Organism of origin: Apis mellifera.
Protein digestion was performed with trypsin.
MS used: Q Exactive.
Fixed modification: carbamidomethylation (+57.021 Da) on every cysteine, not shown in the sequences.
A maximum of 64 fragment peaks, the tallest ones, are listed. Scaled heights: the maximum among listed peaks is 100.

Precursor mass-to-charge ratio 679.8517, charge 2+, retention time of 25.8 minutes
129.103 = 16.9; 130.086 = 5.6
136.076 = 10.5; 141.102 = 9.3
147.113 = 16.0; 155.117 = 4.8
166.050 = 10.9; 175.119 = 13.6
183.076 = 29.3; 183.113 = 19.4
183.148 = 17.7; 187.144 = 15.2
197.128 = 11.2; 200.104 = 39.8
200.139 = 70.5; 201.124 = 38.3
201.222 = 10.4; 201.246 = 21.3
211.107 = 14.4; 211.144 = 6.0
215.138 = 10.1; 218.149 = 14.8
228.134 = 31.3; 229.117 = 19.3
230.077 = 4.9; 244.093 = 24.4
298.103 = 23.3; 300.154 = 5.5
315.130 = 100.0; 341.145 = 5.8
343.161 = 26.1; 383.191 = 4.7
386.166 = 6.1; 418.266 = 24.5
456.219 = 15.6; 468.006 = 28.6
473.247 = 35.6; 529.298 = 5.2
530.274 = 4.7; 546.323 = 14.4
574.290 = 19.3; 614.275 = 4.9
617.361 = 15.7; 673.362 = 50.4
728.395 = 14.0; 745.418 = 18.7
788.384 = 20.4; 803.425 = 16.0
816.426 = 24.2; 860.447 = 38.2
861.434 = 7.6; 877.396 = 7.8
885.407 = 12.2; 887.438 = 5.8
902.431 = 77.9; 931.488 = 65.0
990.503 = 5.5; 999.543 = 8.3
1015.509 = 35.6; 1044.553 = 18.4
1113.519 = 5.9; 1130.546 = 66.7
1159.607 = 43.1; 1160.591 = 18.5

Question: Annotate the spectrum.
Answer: 147.113 y1, 218.149 y2, 418.266 y4, 546.323 y5, 617.361 y6, 745.418 y7, 860.447 y8, 931.488 y9, 1044.553 y10, 1159.607 y11, 200.104 b2, 315.130 b3, 614.275 b6, 129.103 y1-18, 130.086 y1-17, 200.139 y2-18, 201.124 y2-17, 529.298 y5-17, 728.395 y7-17, 183.076 b2-17, 298.103 b3-17, 300.154 internal DLA, 386.166 internal ADQA

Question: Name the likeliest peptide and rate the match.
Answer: AQDLADQAQSLAK (confidence 99%)

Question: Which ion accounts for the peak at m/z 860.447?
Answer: The ion observed at m/z 860.447 is y8. It represents the last 8 residues (DQAQSLAK), charge 1+.

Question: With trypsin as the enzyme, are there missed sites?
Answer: Zero.

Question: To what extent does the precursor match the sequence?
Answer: That is an error of +3.7 ppm, since the calculated m/z is 679.8492.

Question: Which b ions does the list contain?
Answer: b2, b3 and b6.